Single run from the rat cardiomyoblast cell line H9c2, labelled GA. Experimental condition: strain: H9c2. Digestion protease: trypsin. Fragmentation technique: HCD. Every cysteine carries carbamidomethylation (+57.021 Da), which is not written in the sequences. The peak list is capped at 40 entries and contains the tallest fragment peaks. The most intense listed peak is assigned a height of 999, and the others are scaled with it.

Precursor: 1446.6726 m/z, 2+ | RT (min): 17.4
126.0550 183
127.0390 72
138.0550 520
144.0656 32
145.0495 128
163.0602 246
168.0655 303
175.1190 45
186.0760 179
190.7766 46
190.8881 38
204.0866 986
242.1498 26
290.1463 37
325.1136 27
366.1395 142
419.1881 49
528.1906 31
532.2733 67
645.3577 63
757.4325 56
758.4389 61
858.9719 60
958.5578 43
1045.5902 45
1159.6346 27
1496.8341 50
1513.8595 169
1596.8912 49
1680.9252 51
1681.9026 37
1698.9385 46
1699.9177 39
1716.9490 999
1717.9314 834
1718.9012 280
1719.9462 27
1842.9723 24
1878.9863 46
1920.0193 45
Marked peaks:
ion	m/z
y1	175.1190
y2	290.1463
y3	419.1881
y4	532.2733
y5	645.3577
y6	758.4389
y8	958.5578
y9	1045.5902
y10	1159.6346
b3	242.1498
HexNAc fragment oxonium	138.0550
HexNAc fragment oxonium	144.0656
HexNAc-2H2O oxonium	168.0655
HexNAc-H2O oxonium	186.0760
HexNAc oxonium	204.0866
HexHexNAc oxonium	366.1395
Hex2HexNAc oxonium	528.1906
Y0(2+)	757.4325
Y1(2+)	858.9719
Y0	1513.8595
Y1	1716.9490
Y2	1920.0193
Ranked matches: {"LGALN[Glycan:HexNAc2Hex6]SSLLLLEDR": 0.90}
Modified residues: an N-glycan of composition HexNAc2Hex6 on N5 | Monoisotopic mass: 2891.3268 Da | Precursor error: +1.3 ppm | Intensity explained: 64% | Backbone bonds with an ion: 10 of 13 | Stretches of unproven order: L1-A3, S7-L8